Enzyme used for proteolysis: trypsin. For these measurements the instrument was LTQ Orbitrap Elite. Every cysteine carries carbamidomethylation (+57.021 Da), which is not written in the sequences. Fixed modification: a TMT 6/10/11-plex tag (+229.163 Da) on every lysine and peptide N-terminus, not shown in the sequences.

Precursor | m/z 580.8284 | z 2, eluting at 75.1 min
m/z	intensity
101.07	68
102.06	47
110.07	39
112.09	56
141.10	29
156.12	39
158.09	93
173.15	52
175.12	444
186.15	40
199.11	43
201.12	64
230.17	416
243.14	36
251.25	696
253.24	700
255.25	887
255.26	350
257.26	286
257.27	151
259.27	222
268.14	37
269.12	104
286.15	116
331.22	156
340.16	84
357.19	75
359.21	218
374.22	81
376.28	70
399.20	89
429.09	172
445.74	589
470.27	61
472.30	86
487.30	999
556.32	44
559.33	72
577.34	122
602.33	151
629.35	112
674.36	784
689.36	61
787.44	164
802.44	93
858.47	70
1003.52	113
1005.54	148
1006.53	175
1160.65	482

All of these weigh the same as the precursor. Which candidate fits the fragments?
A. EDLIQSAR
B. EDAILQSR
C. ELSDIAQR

Option C: ELSDIAQR. The matched b and y ions number 3 for A, 3 for B and 12 for C.

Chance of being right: 0.99
Matched peaks: 101.07 is imm. Q, 102.06 is imm. E, 112.09 is imm. R-NH3, 158.09 is y1-NH3, 175.12 is y1, 230.17 is intact tag, 286.15 is y2-NH3, 331.22 is a1, 357.19 is y3-NH3, 359.21 is b1, 374.22 is y3, 470.27 is y4-NH3, 472.30 is b2, 487.30 is y4, 559.33 is b3, 602.33 is y5, 674.36 is b4, 689.36 is y6, 787.44 is b5, 802.44 is y7, 858.47 is b6, 1160.65 is precursor